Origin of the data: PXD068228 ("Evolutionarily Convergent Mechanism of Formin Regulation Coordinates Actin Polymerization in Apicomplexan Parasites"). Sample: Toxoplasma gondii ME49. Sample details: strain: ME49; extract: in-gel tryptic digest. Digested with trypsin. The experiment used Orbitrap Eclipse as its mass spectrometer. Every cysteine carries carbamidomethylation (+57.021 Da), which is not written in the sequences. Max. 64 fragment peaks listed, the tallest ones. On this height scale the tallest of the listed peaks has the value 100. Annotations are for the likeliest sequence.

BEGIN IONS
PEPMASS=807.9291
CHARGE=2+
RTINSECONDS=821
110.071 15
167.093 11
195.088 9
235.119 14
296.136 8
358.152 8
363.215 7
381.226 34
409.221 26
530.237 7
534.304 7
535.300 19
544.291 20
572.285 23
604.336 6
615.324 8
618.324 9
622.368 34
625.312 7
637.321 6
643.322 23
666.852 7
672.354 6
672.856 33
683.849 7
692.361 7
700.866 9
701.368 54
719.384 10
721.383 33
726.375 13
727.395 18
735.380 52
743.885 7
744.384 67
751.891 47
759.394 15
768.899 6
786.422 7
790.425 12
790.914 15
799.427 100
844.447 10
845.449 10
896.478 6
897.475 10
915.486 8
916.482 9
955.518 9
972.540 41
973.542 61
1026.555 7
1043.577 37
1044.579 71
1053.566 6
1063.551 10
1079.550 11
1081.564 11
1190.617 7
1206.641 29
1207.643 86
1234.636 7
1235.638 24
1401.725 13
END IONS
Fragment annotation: y3 +PHK 381.23, y5 +PG 535.30, y7 +PS 719.38, y9 +PR 972.54, y10 +A 1043.58, y11 +Y 1206.64, y12++ +H 672.35, y13++ +G 700.87, b4 409.22, b5 +Y 572.29, b6 +A 643.32, b8 +PR 896.48, b12 1234.64, y3-H2O 363.22, y9-NH3 955.52, y10-NH3 1026.56, b6-H2O 625.31, a5 544.29, a6 615.32, internal-TGH 296.14, internal-GHY 358.15, imm. H 110.07
Candidates, best first:
  LTGHYAPRPSPGPHK - 0.99
Modifications: none | Chemical formula: C73H111N23O19 | Calculated mass: 1613.8427 Da | Error: +0.6 ppm | Intensity explained: 27% | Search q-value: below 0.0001 | Protein match: Ribosomal protein RPS4 (RPS4, A0A125YYJ1) | Residues: 72-86 | Taxon: Toxoplasma gondii | Order not shown by the fragments: L1-T2, P7-R8, P9-S10, P11-G12, P13-K15